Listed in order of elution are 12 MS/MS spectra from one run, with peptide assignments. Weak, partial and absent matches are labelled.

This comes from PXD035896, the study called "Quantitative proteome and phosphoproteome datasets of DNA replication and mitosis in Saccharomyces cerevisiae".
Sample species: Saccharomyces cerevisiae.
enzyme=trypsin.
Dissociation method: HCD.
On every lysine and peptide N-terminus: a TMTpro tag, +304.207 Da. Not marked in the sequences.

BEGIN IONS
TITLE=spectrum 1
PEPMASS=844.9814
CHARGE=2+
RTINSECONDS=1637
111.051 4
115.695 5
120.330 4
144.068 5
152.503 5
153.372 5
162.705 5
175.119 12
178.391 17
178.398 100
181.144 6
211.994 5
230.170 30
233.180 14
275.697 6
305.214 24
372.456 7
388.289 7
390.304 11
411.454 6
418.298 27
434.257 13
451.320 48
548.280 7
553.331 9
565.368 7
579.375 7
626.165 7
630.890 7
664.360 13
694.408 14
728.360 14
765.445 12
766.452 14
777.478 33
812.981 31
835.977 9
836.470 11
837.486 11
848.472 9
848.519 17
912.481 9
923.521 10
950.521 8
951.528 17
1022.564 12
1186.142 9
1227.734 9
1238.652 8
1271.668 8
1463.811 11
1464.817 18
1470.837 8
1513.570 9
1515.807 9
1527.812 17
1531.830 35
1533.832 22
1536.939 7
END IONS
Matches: {"LFEAANASEK with an M+1 precursor": "very high, 99%"}
Formula: C63[13C]14H124N14[15N]4O23
Calculated mass: 1686.9438 Da
Intensity explained: 26%
Backbone bonds with an ion: 7 of 9
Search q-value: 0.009
Species: Saccharomyces cerevisiae
Precursor neutral mass: 1687.948 Da (M+1 peak)
Peak assignments: 451.32: y1; 923.52: y6; 418.30: b1; 565.37: b2; 694.41: b3; 765.45: b4; 836.47: b5; 950.52: b6; 390.30: a1; 835.98: precursor-NH3++; 305.21: tag ion; 766.45: b4 isotope; 951.53: b6 isotope

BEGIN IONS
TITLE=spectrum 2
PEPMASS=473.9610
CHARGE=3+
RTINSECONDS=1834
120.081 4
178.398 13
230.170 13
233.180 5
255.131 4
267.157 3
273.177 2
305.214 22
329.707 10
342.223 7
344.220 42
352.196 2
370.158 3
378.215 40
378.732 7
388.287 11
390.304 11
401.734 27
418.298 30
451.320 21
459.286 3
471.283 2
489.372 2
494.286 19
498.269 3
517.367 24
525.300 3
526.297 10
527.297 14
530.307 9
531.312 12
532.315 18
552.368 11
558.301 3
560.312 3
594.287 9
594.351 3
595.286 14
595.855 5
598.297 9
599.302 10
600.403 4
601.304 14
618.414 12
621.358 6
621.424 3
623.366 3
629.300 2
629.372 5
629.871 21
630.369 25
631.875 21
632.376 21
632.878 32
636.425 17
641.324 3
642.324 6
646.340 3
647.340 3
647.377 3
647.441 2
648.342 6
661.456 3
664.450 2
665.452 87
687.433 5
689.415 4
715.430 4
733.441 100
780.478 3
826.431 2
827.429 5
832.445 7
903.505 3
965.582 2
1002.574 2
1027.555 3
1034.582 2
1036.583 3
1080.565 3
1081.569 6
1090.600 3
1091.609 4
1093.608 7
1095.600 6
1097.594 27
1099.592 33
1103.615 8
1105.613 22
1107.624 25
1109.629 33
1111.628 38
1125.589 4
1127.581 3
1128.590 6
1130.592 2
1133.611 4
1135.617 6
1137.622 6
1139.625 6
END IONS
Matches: unknown
Precursor neutral mass: 1418.861 Da

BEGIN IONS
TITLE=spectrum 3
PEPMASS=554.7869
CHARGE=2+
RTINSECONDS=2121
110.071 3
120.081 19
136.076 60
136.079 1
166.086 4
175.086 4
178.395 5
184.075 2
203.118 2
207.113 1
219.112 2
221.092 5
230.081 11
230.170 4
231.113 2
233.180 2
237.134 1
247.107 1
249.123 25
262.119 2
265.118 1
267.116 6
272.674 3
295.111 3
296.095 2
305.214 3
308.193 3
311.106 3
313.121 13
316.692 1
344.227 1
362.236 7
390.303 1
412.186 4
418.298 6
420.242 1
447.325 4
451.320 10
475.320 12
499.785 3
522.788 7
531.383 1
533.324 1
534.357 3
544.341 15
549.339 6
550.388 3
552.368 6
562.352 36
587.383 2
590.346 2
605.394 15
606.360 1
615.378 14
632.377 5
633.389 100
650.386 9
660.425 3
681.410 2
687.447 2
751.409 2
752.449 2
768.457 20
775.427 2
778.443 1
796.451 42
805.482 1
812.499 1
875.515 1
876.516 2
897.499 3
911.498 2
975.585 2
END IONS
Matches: {"GLSAYM(ox)F": "very high, 99%"}
Formula: C45[13C]7H78N8[15N]2O14S
Calculated mass: 1107.5595 Da
Intensity explained: 74%
Backbone bonds with an ion: 6 of 6
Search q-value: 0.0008
Species: Saccharomyces cerevisiae
Precursor neutral mass: 1107.559 Da
Peak assignments: 166.09: y1; 313.12: y2; 362.24: b1; 475.32: b2; 562.35: b3; 633.39: b4; 796.45: b5; 249.12: y2-CH4SO; 295.11: y2-H2O; 412.19: y3-CH4SO; 544.34: b3-H2O; 615.38: b4-H2O; 778.44: b5-H2O; 447.33: a2; 534.36: a3; 605.39: a4; 768.46: a5; 522.79: precursor-CH4SO++; 311.11: int(YM(ox)); 120.08: Imm-F; 136.08: Imm-Y; 305.21: tag ion

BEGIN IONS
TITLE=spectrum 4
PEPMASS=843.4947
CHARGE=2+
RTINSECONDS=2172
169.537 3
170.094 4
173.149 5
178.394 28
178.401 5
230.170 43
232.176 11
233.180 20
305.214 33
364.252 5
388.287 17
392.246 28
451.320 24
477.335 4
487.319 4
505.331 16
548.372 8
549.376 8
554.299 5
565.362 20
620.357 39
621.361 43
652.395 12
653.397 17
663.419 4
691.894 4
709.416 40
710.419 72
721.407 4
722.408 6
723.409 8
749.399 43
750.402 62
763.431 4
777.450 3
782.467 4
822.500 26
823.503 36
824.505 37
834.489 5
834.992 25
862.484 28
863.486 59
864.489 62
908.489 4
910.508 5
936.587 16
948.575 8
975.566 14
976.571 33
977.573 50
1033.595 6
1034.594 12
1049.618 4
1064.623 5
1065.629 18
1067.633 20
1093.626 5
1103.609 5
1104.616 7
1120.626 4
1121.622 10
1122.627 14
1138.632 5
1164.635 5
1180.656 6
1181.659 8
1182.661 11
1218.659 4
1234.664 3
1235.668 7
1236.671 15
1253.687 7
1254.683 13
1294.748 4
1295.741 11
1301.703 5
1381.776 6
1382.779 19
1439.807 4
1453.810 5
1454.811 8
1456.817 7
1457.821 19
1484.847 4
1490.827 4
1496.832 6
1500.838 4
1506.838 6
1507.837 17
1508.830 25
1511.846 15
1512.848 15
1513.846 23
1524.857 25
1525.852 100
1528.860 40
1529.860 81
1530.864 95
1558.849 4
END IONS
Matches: {"SLDEIIGSNK with an M+2 precursor": "very high, 99%"}
Formula: C61[13C]14H128N14[15N]4O24
Calculated mass: 1682.9700 Da
Intensity explained: 47%
Backbone bonds with an ion: 9 of 9
Species: Saccharomyces cerevisiae
Precursor neutral mass: 1684.975 Da (M+2 peak)
Peak assignments: 451.32: y1; 565.36: y2; 652.40: y3; 709.42: y4; 822.50: y5; 1064.62: y7; 392.25: b1; 505.33: b2; 620.36: b3; 749.40: b4; 862.48: b5; 975.57: b6; 487.32: b2-H2O; 364.25: a1; 477.34: a2; 721.41: a4; 834.49: a5; 305.21: tag ion; 621.36: b3 isotope; 653.40: y3 isotope; 710.42: y4 isotope; 722.41: a4 isotope; 723.41: a4 2nd isotope; 750.40: b4 isotope; 823.50: y5 isotope; 824.51: y5 2nd isotope; 863.49: b5 isotope; 864.49: b5 2nd isotope; 976.57: b6 isotope; 977.57: b6 2nd isotope; 1065.63: y7 isotope

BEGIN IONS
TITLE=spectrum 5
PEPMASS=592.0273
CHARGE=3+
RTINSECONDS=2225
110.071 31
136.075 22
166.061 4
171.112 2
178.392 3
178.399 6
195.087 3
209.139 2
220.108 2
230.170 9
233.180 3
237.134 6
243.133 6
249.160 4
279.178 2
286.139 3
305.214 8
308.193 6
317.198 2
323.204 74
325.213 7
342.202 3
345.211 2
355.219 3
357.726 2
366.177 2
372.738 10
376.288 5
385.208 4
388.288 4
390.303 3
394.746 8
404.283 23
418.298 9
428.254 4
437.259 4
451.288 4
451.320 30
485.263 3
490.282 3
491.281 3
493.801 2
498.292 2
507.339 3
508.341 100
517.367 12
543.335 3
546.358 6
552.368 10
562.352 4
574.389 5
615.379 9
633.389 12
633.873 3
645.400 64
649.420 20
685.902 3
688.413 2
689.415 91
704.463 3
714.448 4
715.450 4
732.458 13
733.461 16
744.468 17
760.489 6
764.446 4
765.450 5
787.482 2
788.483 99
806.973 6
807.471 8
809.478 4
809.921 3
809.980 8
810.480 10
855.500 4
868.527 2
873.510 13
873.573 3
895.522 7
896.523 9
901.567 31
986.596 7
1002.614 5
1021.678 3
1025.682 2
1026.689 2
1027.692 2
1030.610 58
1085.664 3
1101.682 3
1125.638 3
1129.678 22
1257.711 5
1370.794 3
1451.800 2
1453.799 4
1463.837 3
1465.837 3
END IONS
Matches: {"LQSVYIDPTK with an M+2 precursor": "high, 90%"}
Formula: C69[13C]14H136N14[15N]4O23
Calculated mass: 1771.0377 Da
Intensity explained: 18%
Backbone bonds with an ion: 9 of 9
Species: Saccharomyces cerevisiae
Precursor neutral mass: 1773.060 Da (M+2 peak)
Peak assignments: 451.32: y1; 552.37: y2; 649.42: y3; 325.21: y3++; 764.45: y4; 418.30: b1; 546.36: b2; 633.39: b3; 732.46: b4; 895.52: b5; 615.38: b3-H2O; 714.45: b4-H2O; 390.30: a1; 704.46: a4; 136.08: Imm-Y; 305.21: tag ion; 715.45: b4-H2O isotope; 733.46: b4 isotope; 765.45: y4 isotope; 896.52: b5 isotope

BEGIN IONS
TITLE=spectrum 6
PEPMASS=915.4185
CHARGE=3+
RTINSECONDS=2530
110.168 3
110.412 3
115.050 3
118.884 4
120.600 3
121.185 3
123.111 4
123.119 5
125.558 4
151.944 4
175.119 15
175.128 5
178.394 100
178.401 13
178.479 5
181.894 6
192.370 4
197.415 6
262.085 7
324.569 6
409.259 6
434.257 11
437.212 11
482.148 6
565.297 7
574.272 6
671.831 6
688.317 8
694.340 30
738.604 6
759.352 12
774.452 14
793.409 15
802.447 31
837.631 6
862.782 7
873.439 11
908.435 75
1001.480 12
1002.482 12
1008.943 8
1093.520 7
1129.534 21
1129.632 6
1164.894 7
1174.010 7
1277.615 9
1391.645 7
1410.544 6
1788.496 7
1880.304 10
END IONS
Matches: {"EMEVDPSNM(ox)NFQELANHFDR with an M+1 precursor": "high, 95%"}
Formula: C110[13C]7H176N30[15N]2O40S2
Calculated mass: 2742.2339 Da
Intensity explained: 40%
Backbone bonds with an ion: 12 of 19
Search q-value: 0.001
Species: Saccharomyces cerevisiae
Precursor neutral mass: 2743.234 Da (M+1 peak)
Peak assignments: 175.12: y1; 437.21: y3; 574.27: y4; 688.32: y5; 759.35: y6; 1001.48: y8; 1129.53: y9; 434.26: b1; 565.30: b2; 694.34: b3; 793.41: b4; 908.44: b5; 1002.48: y8 isotope

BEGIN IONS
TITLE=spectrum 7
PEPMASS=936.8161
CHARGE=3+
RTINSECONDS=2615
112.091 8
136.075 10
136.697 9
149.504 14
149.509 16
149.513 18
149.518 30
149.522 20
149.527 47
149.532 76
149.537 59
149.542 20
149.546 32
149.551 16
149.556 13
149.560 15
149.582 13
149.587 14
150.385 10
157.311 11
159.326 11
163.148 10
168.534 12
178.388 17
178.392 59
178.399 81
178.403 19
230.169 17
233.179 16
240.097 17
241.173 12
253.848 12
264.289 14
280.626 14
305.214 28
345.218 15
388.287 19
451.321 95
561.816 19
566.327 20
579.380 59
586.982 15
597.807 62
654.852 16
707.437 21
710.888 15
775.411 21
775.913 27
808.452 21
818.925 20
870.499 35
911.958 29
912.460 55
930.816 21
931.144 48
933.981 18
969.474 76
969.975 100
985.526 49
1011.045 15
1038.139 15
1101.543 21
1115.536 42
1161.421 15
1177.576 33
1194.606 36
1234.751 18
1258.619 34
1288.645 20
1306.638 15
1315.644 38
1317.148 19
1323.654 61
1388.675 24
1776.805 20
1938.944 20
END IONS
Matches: {"FNIERDDILESADDYQQK with an M+1 precursor": "very high, 99%"}
Formula: C110[13C]14H193N27[15N]4O42
Calculated mass: 2806.4270 Da
Intensity explained: 43%
Backbone bonds with an ion: 11 of 17
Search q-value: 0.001
Species: Saccharomyces cerevisiae
Precursor neutral mass: 2807.426 Da (M+1 peak)
Peak assignments: 451.32: y1; 579.38: y2; 707.44: y3; 870.50: y4; 985.53: y5; 1258.62: y8; 566.33: b2; 808.45: b4; 1194.61: b7; 597.81: b7++; 710.89: b9++; 775.41: b10++; 818.93: b11++; 911.96: b13++; 969.47: b14++; 1177.58: b7-NH3; 930.82: precursor-NH3+++; 136.08: Imm-Y; 305.21: tag ion; 775.91: b10++ isotope; 912.46: b13++ isotope; 931.14: precursor-NH3+++ isotope; 969.98: b14++ isotope

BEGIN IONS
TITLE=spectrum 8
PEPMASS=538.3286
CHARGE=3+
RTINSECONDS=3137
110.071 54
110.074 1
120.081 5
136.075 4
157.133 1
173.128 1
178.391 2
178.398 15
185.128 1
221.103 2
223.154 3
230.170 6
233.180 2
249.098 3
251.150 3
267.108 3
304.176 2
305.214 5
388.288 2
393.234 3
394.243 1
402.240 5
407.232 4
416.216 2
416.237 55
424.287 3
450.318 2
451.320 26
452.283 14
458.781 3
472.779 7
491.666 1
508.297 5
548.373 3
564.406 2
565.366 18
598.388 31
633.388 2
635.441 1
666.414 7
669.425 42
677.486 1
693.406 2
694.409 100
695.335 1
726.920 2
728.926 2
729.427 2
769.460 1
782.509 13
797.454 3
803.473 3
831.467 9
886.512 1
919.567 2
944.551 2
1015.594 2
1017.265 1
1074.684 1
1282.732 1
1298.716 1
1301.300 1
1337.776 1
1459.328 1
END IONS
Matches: {"FLEHLAFK": "very high, 99%"}
Formula: C66[13C]14H123N13[15N]4O17
Calculated mass: 1611.9634 Da
Intensity explained: 83%
Backbone bonds with an ion: 7 of 7
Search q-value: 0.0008
Species: Saccharomyces cerevisiae
Precursor neutral mass: 1611.964 Da
Peak assignments: 451.32: y1; 598.39: y2; 669.43: y3; 782.51: y4; 919.57: y5; 452.28: b1; 565.37: b2; 694.41: b3; 831.47: b4; 416.24: b4++; 944.55: b5; 472.78: b5++; 1015.59: b6; 508.30: b6++; 407.23: b4-H2O++; 424.29: a1; 666.41: a3; 803.47: a4; 157.13: int(LA-CO); 185.13: int(LA); 223.15: int(HL-CO); 249.10: int(EH-H2O); 251.15: int(HL); 267.11: int(EH); 110.07: Imm-H; 120.08: Imm-F; 305.21: tag ion

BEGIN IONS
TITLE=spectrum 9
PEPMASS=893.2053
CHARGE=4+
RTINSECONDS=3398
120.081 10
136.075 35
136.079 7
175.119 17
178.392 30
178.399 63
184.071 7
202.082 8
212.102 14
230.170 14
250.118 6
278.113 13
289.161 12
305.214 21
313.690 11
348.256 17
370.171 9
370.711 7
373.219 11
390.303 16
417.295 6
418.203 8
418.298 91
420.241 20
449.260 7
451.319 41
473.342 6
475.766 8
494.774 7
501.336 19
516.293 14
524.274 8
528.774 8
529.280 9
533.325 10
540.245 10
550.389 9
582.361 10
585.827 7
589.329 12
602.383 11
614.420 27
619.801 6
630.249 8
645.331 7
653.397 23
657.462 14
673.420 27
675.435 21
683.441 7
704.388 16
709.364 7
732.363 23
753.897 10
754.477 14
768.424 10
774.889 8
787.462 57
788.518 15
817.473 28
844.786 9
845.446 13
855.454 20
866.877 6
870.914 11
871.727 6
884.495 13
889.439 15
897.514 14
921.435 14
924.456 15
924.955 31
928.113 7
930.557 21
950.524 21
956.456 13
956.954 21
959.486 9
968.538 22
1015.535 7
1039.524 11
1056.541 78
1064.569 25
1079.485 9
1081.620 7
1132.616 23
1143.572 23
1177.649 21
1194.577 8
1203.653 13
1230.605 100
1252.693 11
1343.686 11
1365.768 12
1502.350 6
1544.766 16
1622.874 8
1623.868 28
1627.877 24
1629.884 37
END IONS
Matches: {"IPSANYNISNQQSGFVNSISSPNLSNLENR with an M+1 precursor": "very high, 99%"}
Formula: C146[13C]7H243N43[15N]2O53
Calculated mass: 3567.7878 Da
Intensity explained: 42%
Backbone bonds with an ion: 20 of 29
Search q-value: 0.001
Species: Saccharomyces cerevisiae
Precursor neutral mass: 3568.792 Da (M+1 peak)
Peak assignments: 175.12: y1; 289.16: y2; 418.20: y3; 645.33: y5; 732.36: y6; 845.45: y7; 959.49: y8; 1056.54: y9; 528.77: y9++; 1143.57: y10; 1230.61: y11; 1343.69: y12; 1544.77: y14; 924.46: y17++; 418.30: b1; 602.38: b3; 673.42: b4; 787.46: b5; 950.52: b6; 1064.57: b7; 1177.65: b8; 1039.52: y9-NH3; 390.30: a1; 370.17: int(PSAN); 120.08: Imm-F; 136.08: Imm-Y; 305.21: tag ion; 529.28: y9++ isotope; 924.96: y17++ isotope

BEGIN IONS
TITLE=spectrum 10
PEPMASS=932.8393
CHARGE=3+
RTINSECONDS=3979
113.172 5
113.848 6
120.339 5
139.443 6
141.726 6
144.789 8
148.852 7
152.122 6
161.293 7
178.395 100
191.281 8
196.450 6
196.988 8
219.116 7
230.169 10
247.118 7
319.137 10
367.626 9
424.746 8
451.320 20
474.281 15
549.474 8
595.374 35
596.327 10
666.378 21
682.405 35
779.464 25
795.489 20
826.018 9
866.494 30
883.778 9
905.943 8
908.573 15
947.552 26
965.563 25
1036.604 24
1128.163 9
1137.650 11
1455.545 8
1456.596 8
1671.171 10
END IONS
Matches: {"DFVLSVATTQNDEYILSGSK with an M+1 precursor": "very high, 99%"}
Formula: C112[13C]14H201N25[15N]4O41
Calculated mass: 2794.4886 Da
Intensity explained: 47%
Backbone bonds with an ion: 11 of 19
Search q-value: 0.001
Species: Saccharomyces cerevisiae
Precursor neutral mass: 2795.496 Da (M+1 peak)
Peak assignments: 451.32: y1; 595.37: y3; 682.41: y4; 795.49: y5; 908.57: y6; 666.38: b3; 779.46: b4; 866.49: b5; 965.56: b6; 1036.60: b7; 1137.65: b8; 947.55: b6-H2O

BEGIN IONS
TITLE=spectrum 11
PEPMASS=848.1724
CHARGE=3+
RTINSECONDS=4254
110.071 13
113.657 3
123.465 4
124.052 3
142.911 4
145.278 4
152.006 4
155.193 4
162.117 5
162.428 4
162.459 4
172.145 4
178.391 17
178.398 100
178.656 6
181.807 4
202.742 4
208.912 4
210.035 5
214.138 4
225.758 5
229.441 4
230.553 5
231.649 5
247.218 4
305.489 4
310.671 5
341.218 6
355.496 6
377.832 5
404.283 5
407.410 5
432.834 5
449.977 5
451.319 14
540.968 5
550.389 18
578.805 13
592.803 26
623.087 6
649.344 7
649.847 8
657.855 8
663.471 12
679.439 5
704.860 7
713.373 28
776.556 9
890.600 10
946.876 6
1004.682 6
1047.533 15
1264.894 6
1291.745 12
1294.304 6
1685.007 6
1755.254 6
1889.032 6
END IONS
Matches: {"LNNGTNEHIQLLNLLVK with an M+1 precursor": "very high, 99%"}
Formula: C101[13C]14H195N27[15N]4O32
Calculated mass: 2540.4936 Da
Intensity explained: 34%
Backbone bonds with an ion: 9 of 16
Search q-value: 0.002
Species: Saccharomyces cerevisiae
Precursor neutral mass: 2541.495 Da (M+1 peak)
Peak assignments: 451.32: y1; 550.39: y2; 663.47: y3; 776.56: y4; 890.60: y5; 1047.53: b7; 592.80: b8++; 649.34: b9++; 713.37: b10++; 704.86: b10-NH3++; 341.22: int(LLN); 110.07: Imm-H; 649.85: b9++ isotope

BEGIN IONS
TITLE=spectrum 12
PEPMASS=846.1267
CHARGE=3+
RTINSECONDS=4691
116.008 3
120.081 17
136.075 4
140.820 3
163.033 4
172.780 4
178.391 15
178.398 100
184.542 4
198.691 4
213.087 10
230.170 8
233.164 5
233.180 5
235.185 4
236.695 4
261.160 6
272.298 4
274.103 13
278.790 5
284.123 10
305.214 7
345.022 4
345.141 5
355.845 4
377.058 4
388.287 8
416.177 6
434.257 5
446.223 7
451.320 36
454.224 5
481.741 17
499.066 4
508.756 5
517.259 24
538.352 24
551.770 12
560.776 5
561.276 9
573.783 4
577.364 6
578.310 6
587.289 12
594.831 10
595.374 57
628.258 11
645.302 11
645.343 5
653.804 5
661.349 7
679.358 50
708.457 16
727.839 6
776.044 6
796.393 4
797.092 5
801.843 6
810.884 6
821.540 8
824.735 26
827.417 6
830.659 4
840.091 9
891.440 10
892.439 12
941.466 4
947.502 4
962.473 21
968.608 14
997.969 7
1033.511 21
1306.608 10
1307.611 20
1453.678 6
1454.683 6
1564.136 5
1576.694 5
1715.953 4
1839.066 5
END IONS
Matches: {"EGSTPDAASADFIFLIGSK with an M+2 precursor": "very high, 99%"}
Formula: C102[13C]14H182N22[15N]4O36
Calculated mass: 2533.3561 Da
Intensity explained: 45%
Backbone bonds with an ion: 14 of 18
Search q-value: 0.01
Species: Saccharomyces cerevisiae
Precursor neutral mass: 2535.358 Da (M+2 peak)
Peak assignments: 451.32: y1; 538.35: y2; 595.37: y3; 708.46: y4; 821.54: y5; 968.61: y6; 434.26: b1; 578.31: b3; 679.36: b4; 891.44: b6; 962.47: b7; 1033.51: b8; 1306.61: b11; 1453.68: b12; 577.36: y3-H2O; 661.35: b4-H2O; 274.10: int(SAD); 284.12: int(PDA); 345.14: int(DAAS); 120.08: Imm-F; 305.21: tag ion; 892.44: b6 isotope; 1307.61: b11 isotope; 1454.68: b12 isotope